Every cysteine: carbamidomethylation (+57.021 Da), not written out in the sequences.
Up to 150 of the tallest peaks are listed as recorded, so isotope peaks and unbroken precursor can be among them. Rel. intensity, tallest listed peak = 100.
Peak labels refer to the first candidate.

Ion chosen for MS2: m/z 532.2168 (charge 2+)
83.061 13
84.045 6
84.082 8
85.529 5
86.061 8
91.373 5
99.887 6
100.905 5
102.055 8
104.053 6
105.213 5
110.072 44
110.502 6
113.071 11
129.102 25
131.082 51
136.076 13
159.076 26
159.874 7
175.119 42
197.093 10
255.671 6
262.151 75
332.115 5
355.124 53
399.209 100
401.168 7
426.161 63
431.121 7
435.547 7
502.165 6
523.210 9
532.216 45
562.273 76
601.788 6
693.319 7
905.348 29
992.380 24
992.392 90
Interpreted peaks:
* 175.12 = y1 +R
* 262.15 = y2 +S
* 399.21 = y3 +H
* 562.27 = y4 +Y
* 693.32 = y5 +M
* 905.35 = y7 +N[-17.0265]D
* 992.39 = y8 +S
* 159.08 = b2 +AS
* 502.17 = b5 +N[-17.0265]DM
* 131.08 = a2
* 523.21 = p-H2O^2+
* 532.22 = p^2+
* 431.12 = int(SN[-17.0265]DM)
* 104.05 = imm M
* 110.07 = imm H
* 136.08 = imm Y
Possible sequences:
1) ASN[-17.0265]DMYHSR	70%
Neutral mass: 1062.419 Da

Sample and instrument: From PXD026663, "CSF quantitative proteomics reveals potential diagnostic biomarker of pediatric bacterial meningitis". Derived from Homo sapiens. The sample was digested using trypsin. These spectra were measured on Q Exactive. Processing: isotope clusters collapsed and converted to charge 1; other peaks left as measured.